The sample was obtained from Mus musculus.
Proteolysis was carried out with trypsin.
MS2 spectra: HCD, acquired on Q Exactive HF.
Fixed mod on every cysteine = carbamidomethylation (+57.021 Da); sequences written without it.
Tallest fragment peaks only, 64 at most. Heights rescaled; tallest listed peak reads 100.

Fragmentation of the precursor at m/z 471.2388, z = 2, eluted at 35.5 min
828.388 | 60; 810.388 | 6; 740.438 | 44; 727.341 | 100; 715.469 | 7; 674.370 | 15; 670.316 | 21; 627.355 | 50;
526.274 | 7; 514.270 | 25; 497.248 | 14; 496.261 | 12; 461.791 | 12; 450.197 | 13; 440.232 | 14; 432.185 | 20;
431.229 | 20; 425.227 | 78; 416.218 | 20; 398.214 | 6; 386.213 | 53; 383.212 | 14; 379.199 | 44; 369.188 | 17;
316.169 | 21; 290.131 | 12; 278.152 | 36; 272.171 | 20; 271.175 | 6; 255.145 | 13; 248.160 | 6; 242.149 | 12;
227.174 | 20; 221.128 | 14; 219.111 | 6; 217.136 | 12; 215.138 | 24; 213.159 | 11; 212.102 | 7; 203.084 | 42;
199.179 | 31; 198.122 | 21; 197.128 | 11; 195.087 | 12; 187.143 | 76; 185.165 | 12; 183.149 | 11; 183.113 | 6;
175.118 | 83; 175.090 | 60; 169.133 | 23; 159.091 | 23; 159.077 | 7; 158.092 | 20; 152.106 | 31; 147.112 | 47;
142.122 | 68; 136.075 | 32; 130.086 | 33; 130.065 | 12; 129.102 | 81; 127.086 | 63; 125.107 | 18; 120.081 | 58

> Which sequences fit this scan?
LTGGSFTMK 0.99

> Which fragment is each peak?
120.081 -> Imm-F, 129.102 -> y1-H2O, 130.086 -> y1-NH3, 147.112 -> y1, 187.143 -> a2, 197.128 -> b2-H2O, 215.138 -> b2, 278.152 -> y2, 379.199 -> y3, 670.316 -> y6, 727.341 -> y7, 828.388 -> y8

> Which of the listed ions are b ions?
b2.

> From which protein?
PH-interacting protein (Phip, Q8VDD9), residues 1033 to 1041.